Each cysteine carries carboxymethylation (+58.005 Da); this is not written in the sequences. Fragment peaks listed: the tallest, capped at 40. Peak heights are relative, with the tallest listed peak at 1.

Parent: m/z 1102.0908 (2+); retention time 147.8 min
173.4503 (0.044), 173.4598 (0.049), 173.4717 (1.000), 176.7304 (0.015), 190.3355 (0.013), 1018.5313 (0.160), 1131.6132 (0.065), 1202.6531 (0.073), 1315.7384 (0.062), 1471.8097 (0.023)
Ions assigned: 1018.5313 y9, 1131.6132 y10, 1202.6531 y11, 1315.7384 y12
Best candidate: AAVFDLDGVLALPSITTSWAR
Probability correct: 90%
Mods: none; Elemental formula: C101H159N25O30; Calculated mass: 2202.1685 Da; Intensity explained: 24%; Bond coverage: 4 of 20; Measured neutral mass: 2202.167 Da

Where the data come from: Species of origin: Sus scrofa. Digest: trypsin. Acquisition instrument: Orbitrap Fusion.